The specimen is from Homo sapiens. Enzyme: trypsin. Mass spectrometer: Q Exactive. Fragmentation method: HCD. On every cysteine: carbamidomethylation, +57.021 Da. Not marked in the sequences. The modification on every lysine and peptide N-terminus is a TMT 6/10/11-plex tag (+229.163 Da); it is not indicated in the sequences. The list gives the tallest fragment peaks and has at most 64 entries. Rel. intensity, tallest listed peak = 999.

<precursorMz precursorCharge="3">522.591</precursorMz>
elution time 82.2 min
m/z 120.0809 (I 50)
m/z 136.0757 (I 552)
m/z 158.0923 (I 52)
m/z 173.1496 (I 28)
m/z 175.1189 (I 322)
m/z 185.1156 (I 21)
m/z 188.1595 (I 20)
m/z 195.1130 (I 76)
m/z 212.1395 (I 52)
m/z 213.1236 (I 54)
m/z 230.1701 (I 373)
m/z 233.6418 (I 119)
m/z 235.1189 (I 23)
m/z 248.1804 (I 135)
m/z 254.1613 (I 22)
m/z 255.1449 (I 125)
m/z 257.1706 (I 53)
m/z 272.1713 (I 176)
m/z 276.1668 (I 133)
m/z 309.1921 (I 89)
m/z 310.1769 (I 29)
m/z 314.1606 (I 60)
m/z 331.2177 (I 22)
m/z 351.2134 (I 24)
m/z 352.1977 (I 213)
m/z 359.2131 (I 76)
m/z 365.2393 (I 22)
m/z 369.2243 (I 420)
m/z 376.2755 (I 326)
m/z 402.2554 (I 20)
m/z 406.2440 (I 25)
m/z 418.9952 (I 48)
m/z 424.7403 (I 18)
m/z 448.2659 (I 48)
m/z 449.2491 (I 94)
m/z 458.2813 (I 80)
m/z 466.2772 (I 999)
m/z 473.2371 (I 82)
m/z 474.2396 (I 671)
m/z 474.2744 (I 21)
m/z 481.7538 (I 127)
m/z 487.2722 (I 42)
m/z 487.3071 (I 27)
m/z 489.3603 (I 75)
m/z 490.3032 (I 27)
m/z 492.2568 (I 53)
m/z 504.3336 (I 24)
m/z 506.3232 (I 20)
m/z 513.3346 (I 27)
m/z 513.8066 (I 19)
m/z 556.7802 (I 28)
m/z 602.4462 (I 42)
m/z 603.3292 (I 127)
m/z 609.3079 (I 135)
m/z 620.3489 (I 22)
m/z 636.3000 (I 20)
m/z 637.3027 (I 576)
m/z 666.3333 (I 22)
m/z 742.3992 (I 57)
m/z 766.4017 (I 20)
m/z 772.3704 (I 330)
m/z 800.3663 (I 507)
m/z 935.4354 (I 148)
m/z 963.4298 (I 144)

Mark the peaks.
  136.08 imm. Y
  158.09 y(1)-17
  175.12 y(1)
  185.12 y(3)(2+)
  195.11 int PP
  230.17 cleaved tag
  233.64 y(4)(2+)
  235.12 int HP
  254.16 y(2)-18
  255.14 y(2)-17
  272.17 y(2)
  331.22 a(1)
  351.21 y(3)-18
  352.20 y(3)-17
  359.21 b(1)
  369.22 y(3)
  448.27 y(4)-18
  449.25 y(4)-17
  466.28 y(4)
  474.24 b(2)
  609.31 a(3)
  637.30 b(3)
  766.40 y(6)
  772.37 a(4)
  800.37 b(4)
  935.44 a(5)
  963.43 b(5)

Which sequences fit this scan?
EDYYYHPPPR
Estimated confidence: almost certain